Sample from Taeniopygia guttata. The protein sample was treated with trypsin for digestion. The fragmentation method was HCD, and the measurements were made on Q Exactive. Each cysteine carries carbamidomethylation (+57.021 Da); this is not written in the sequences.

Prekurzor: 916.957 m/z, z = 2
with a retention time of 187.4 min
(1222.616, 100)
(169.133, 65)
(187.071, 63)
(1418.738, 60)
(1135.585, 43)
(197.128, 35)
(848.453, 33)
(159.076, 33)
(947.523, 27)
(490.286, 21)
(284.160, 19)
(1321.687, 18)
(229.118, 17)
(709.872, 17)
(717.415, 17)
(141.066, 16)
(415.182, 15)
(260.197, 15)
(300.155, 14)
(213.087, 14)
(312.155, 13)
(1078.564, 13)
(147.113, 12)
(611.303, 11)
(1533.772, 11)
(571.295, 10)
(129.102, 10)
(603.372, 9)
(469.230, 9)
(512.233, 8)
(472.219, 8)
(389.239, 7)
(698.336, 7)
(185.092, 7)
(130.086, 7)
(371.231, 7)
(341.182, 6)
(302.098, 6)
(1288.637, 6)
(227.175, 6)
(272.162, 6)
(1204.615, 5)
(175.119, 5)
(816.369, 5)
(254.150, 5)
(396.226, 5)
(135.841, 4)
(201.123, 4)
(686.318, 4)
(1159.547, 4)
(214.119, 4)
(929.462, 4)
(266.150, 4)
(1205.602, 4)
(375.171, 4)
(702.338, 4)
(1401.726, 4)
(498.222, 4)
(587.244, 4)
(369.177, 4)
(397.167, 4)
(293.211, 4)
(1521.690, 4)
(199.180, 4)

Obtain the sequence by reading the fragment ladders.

Precursor record: m/z 916.957 | charge 2+ | neutral mass 1831.899 Da.

The y ladder begins at 19.018 (water plus a proton) and is read from the C-terminus:
y1 147.113: +128.095 = K
y2 260.197: +113.084 = L/I
y3 389.239: +129.042 = E
y4 490.286: +101.047 = T
y5 603.372: +113.086 = L/I
y6 717.415: +114.043 = N
y7 848.453: +131.038 = M
y8 947.523: +99.070 = V
y9 1078.564: +131.041 = M
y10 1135.585: +57.021 = G
y11 1222.616: +87.031 = S
y12 1321.687: +99.071 = V
y13 1418.738: +97.051 = P
y14 1533.772: +115.034 = D
From the last y ion to the whole peptide (MH+): 299.13 = a gap, left open

Series: b; read from: N-terminus; start: a proton (1.007):
b? 187.071: +186.064 = perhaps W, or A + D, or E + G (order unknown)
b? 300.155: +113.084 = L/I
b? 415.182: +115.027 = D
b? 512.233: +97.051 = P
b? 611.303: +99.070 = V
b? 698.336: +87.033 = S

Result: <186.064>LDPVSGMVMNLTELK, incomplete where a mass is shown. L is written for L/I.

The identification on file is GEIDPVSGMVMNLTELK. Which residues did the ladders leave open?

Gap 186.064 -> GE (186.064)
Whole peptide: calculated 1831.906 Da, measured 1831.899.

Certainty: 0.99
Peak identities: 129.10 -> y1-H2O, 130.09 -> y1-NH3, 147.11 -> y1, 159.08 -> a2, 169.13 -> int(PV-CO), 185.09 -> int(DP-CO), 187.07 -> b2, 197.13 -> int(PV), 201.12 -> int(ID-CO), 213.09 -> int(DP), 229.12 -> int(ID), 260.20 -> y2, 266.15 -> int(PVS-H2O), 272.16 -> a3, 284.16 -> int(PVS), 300.16 -> b3, 312.16 -> int(DPV), 341.18 -> int(PVSG), 371.23 -> y3-H2O, 375.17 -> int(VSGM), 389.24 -> y3, 415.18 -> b4, 472.22 -> int(PVSGM), 490.29 -> y4, 512.23 -> b5, 571.30 -> int(PVSGMV), 603.37 -> y5, 611.30 -> b6, 698.34 -> b7, 709.87 -> y13 2+, 717.42 -> y6, 848.45 -> y7, 947.52 -> y8, 1078.56 -> y9, 1135.59 -> y10, 1204.62 -> y11-H2O, 1222.62 -> y11, 1321.69 -> y12, 1418.74 -> y13, 1533.77 -> y14